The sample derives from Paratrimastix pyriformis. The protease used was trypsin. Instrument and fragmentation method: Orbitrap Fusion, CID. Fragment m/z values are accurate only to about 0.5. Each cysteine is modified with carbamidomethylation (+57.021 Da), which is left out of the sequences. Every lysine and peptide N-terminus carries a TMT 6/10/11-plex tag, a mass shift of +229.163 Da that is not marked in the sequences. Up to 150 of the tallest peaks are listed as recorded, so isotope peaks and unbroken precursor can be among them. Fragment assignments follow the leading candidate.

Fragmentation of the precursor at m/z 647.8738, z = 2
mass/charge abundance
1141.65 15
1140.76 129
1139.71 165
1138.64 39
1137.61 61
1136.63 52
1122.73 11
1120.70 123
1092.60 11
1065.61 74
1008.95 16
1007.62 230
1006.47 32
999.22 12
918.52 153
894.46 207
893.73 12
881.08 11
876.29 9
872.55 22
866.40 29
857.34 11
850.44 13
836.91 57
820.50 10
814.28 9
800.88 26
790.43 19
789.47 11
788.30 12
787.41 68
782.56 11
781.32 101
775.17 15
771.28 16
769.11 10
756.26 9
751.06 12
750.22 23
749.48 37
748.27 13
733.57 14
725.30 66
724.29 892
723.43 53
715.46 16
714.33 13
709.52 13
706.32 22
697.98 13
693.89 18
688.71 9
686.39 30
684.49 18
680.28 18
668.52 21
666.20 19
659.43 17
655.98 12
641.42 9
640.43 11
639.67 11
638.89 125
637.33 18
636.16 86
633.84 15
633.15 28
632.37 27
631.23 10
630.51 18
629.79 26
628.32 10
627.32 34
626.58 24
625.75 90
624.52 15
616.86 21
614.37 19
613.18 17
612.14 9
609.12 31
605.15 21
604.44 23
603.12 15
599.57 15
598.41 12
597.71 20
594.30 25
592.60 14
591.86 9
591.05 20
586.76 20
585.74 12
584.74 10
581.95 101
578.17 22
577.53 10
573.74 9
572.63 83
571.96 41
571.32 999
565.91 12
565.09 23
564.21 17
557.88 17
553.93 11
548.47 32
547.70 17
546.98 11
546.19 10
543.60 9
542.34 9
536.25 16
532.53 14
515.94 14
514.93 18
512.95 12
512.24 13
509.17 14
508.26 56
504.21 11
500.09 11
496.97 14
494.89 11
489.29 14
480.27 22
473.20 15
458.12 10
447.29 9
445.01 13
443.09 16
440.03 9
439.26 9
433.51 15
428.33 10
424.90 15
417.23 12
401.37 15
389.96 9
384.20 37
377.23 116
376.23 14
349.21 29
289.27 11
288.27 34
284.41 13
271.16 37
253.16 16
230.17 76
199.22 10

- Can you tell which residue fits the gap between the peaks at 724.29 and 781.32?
  The gap equals 57.03 and corresponds to glycine (G), which has a residue mass of 57.02.

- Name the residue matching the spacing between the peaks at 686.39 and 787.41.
  Taking the difference yields 101.02, in agreement with threonine (T), residue mass 101.05.

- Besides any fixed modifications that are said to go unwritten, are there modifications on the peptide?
  No reportable modification.

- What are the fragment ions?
  288.27 is y2 +LR, 571.32 is y5 +GIL, 686.39 is y6 +D, 787.41 is y7 +T, 918.52 is y8 +M, 377.23 is b1 +F, 508.26 is b2 +M, 724.29 is b4 +TD, 781.32 is b5 +G, 894.46 is b6 +I, 1007.62 is b7 +L, 1120.70 is b8 +L, 271.16 is y2-NH3, 384.20 is y3-NH3, 706.32 is b4-H2O, 349.21 is a1, 480.27 is a2, 638.89 is precursor-H2O 2+, 509.17 is b2 isotope, 725.30 is b4 isotope, 788.30 is y7 isotope

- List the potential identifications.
  FMTDGILLR
How sure: almost certain
Could also be: none in contention

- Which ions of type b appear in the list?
  b1, b2, b4, b5, b6, b7 and b8.

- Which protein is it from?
  ATP-dependent RNA helicase DEAH13 (PAPYR_4964, A0ABQ8UIW9), residues 260 to 268.

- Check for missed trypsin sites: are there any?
  No missed sites.